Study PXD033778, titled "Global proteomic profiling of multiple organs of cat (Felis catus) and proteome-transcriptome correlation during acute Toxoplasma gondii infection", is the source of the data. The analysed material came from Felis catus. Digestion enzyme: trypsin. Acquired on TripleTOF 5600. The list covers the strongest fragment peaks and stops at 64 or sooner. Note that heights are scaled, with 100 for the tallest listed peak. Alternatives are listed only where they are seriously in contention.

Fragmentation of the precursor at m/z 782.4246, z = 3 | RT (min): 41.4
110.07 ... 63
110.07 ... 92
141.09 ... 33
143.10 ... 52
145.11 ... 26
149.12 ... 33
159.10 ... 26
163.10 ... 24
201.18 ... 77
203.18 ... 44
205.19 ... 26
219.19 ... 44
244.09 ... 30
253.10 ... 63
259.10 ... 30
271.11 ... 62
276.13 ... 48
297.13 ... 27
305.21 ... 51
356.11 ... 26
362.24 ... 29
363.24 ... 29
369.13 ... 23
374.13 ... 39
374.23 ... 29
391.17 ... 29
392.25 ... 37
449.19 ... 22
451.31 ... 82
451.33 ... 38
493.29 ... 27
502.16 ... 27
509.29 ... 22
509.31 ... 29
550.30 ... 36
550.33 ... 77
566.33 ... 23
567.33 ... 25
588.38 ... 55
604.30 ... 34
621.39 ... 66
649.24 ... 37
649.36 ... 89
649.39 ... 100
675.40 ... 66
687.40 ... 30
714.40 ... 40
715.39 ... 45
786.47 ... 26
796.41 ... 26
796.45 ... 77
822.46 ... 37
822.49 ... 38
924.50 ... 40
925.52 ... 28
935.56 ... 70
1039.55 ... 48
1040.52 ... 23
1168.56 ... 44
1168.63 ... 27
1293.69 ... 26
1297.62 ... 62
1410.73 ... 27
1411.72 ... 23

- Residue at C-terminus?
  K, lysine.

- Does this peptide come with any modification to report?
  Yep: an iTRAQ 8-plex tag on the N-terminus and an iTRAQ 8-plex tag on K15.

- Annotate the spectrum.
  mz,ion
305.21,cleaved tag
391.17,int FQD
392.25,b1
451.31,y1
493.29,b2
588.38,y2
621.39,a4
649.39,b4
675.40,y3
796.45,b5
822.49,y4
924.50,b6
935.56,y5
1039.55,b7
1168.56,b8
1297.62,b9
1410.73,b10

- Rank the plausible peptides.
  [iTRAQ8plex]-STGVFQDEELLFSHK[iTRAQ8plex], probability 0.99

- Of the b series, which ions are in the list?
  b1, b2, b4, b5, b6, b7, b8, b9 and b10.

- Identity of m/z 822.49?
  The annotation at m/z 822.49 is y4, which stands for the last 4 residues (FSHK), charge 1+.

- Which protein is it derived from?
  FAM21/CAPZIP domain-containing protein (LOC101096765, A0ABI7WTT3), residues 827 to 841.

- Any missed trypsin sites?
  No site was missed.